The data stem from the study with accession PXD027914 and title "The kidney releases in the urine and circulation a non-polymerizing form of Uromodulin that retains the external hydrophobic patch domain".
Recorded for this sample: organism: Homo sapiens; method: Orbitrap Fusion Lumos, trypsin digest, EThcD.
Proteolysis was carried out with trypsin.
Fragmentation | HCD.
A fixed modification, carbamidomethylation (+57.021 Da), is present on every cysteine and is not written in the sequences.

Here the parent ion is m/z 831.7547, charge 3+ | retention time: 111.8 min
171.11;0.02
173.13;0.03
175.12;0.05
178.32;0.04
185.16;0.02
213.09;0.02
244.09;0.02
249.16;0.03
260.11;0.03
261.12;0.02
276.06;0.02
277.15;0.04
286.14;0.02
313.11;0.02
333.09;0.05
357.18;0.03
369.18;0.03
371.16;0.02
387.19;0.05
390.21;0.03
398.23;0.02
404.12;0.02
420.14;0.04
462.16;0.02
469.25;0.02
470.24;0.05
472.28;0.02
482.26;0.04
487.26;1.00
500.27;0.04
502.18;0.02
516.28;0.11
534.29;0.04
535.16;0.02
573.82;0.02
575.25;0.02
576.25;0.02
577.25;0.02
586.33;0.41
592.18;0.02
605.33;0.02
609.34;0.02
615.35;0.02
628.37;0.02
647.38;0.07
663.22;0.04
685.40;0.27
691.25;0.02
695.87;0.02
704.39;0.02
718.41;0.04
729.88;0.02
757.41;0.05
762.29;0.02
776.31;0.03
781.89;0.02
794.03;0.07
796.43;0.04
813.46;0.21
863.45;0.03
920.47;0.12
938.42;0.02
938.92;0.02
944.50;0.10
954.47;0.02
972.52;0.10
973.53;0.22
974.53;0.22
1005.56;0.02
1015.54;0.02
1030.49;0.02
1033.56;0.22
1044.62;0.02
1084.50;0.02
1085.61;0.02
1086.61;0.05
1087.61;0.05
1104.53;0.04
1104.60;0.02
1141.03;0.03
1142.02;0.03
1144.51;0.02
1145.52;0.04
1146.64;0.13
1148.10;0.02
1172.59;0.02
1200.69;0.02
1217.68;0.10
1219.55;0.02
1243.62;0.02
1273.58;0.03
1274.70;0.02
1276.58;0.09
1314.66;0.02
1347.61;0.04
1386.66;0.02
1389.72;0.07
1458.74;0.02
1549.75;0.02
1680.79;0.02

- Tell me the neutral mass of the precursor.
  2492.242 Da, where the mass equals 3 times (m/z − 1.00728).

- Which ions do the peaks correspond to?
  175.12 y1, 390.21 y3, 487.26 y4, 586.33 y5, 685.40 y6, 813.46 y7, 944.50 y8, 1104.53 y9, 1219.55 y10, 1276.58 y11, 1347.61 y12, 171.11 b2, 286.14 b3, 387.19 b4, 500.27 b5, 628.37 b6, 757.41 b7, 920.47 b8, 1033.56 b9, 1146.64 b10, 573.82 b10++, 1217.68 b11, 609.34 b11++, 1274.70 b12, 1389.72 b13, 1549.75 b14, 1680.79 b15, 954.47 b17++, 469.25 y4-H2O, 470.24 y4-NH3, 796.43 y7-NH3, 398.23 y7-H2O++, 369.18 b4-H2O, 482.26 b5-H2O, 1015.54 b9-H2O, 472.28 a5, 1005.56 a9, 244.09 AGD internal, 249.16 YI-CO internal, 260.11 MQ internal, 276.06 DC internal, 277.15 YI internal, 333.09 GDC internal, 357.18 LAGD internal, 404.12 AGDC internal, 420.14 CMQ internal, 534.29 IKEY internal, 535.16 DCMQ internal

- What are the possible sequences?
  AVDTIKEYILAGDCMQVVPSQR (firm)
Probable second peptide in the scan: SDVCIIPPNSFALAR (2+, m/z 830.43): 462.16 b4, 575.25 b5, 972.52 y9, 1085.61 y10